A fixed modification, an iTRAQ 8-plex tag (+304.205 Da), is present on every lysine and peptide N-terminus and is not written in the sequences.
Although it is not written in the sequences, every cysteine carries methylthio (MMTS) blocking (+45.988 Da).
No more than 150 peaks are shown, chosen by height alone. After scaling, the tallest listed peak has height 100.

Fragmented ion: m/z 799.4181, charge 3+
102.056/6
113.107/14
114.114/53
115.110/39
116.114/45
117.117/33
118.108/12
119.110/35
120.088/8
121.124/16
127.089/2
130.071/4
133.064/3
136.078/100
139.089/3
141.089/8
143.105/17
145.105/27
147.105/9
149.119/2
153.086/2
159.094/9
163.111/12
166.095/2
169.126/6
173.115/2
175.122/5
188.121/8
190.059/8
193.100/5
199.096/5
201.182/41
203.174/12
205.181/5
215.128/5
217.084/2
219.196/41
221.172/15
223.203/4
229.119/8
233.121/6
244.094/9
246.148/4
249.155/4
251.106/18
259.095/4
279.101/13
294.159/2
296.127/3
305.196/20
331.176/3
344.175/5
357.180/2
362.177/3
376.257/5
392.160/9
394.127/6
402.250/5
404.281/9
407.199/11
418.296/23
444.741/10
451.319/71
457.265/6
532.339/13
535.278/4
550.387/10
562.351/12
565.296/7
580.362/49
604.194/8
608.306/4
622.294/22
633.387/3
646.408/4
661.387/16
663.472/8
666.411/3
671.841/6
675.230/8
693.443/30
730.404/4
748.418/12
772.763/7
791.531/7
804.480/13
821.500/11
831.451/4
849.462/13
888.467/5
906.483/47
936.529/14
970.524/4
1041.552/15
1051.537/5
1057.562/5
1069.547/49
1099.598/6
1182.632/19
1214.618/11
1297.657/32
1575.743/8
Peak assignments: 136.078 imm Y, 451.319 y1, 114.114 reporter ion, 1069.547 b7, 580.362 y2, 906.483 b6, 116.114 reporter ion, 115.110 reporter ion, 119.110 reporter ion, 117.117 reporter ion, 1297.657 b9, 693.443 y3, 418.296 b1, 1182.632 b8, 661.387 b3, 1041.552 a7, 113.107 reporter ion, 936.529 y5, 532.339 b2, 849.462 b5, 804.480 y4-NH3, 562.351 y2-H2O, 118.108 reporter ion, 748.418 b4, 821.500 y4, 1214.618 y7, 244.094 int(NE), 1575.743 b11, 229.119 int(ID), 1099.598 y6, 102.056 imm E, 394.127 int(DYD), 888.467 b6-H2O, 1051.537 b7-H2O, 402.250 y4-H2O 2+, 730.404 b4-H2O, 831.451 b5-H2O, 633.387 a3, 217.084 int(ES)
Sequence: LNESTGYIDYDQLEK (secure)
PTMs: only the fixed ones | Calculated monoisotopic mass: 2395.2368 Da | Error: -1.8 ppm | Measured neutral mass: 2395.232 Da

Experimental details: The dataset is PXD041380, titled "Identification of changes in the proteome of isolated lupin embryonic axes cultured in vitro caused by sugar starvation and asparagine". The study's record names Lupinus albus and Lupinus mutabilis. The sample: material: embryonic axes; time: 96 h in vitro culture; medium: Heller medium. Proteins were subjected to digestion with trypsin. The peptides were measured on Q Exactive.